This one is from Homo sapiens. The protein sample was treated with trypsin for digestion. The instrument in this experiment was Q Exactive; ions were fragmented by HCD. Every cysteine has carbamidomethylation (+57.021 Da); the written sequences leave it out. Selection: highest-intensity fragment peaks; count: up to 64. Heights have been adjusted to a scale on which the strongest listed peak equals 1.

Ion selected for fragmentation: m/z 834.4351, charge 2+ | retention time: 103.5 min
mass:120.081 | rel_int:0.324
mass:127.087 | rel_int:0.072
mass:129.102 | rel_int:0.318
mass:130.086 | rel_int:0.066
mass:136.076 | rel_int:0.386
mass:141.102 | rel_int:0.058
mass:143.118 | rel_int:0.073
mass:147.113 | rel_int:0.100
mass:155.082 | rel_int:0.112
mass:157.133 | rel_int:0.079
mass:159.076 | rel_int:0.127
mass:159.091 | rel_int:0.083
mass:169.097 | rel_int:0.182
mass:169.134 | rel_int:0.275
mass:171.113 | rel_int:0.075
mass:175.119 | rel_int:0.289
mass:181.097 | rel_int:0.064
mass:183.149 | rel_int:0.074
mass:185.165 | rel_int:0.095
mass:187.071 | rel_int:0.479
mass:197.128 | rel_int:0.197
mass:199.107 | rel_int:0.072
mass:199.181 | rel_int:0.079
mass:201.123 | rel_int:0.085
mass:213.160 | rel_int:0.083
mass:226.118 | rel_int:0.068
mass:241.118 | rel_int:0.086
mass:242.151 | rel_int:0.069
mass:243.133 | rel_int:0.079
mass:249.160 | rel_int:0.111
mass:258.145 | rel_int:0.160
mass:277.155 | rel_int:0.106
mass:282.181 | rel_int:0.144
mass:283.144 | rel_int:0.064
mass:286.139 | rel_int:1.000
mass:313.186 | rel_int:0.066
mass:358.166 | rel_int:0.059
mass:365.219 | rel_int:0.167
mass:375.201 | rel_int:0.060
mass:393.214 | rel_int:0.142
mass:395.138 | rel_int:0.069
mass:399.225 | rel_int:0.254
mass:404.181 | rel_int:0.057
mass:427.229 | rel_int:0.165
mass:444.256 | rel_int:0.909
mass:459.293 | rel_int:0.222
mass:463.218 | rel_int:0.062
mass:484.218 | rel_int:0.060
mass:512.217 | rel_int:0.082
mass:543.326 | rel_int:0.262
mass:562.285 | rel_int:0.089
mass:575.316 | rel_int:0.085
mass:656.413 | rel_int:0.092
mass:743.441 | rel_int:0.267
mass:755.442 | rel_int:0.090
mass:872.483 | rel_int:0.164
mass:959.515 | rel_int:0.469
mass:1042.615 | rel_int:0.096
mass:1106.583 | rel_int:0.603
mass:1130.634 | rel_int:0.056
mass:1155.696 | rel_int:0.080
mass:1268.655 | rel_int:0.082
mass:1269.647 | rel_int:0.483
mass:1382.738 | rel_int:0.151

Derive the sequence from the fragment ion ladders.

In neutral form, the 2+ precursor at m/z 834.4351 has a mass of 1666.856 Da.

From the C-terminus, the y series, with water plus one proton (19.018) as its origin:
y1 175.119: +156.101 = R
y ion 444.256: +269.137 = a gap, not read here
y ion 543.326: +99.070 = V
y ion 656.413: +113.087 = L/I
y ion 743.441: +87.028 = S
y ion 872.483: +129.042 = E
y ion 959.515: +87.032 = S
y ion 1106.583: +147.068 = F
y ion 1269.647: +163.064 = Y
y ion 1382.738: +113.091 = L/I
Whole peptide (MH+) minus the last y ion: 285.12 = a gap that could be E + R

b series | from N-terminus | start H+ (1.007):
b ion 187.071: +186.064 = a gap that could be W, or A + D, or E + G
b ion 286.139: +99.068 = V
b ion 399.225: +113.086 = L/I
b ion 562.285: +163.060 = Y

Sequence with mass gaps: {186.064}VLYFSESLV{269.137}R. Mass does not tell L from I, so L stands for either.

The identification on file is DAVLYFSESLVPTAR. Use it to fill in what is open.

- DA: calculated 186.064, observed 186.064
- PTA: calculated 269.138, observed 269.137
The whole peptide comes to 1666.857 Da, against 1666.856 measured.

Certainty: 99%
Fragment assignments:
- y1, 175.119
- y4, 444.256
- y5, 543.326
- y6, 656.413
- y7, 743.441
- y8, 872.483
- y9, 959.515
- y10, 1106.583
- y11, 1269.647
- y12, 1382.738
- b2, 187.071
- b3, 286.139
- b4, 399.225
- b5, 562.285
- y4-NH3, 427.229
- a2, 159.076
- a3, 258.145
- int(AV-CO), 143.118
- int(VP-CO), 169.134
- int(AV), 171.113
- int(PT-H2O), 181.097
- int(VL-CO), 185.165
- int(VP), 197.128
- int(PT), 199.107
- int(SL), 201.123
- int(VL), 213.160
- int(LY-CO), 249.160
- int(LY), 277.155
- immonium F, 120.081
- immonium Y, 136.076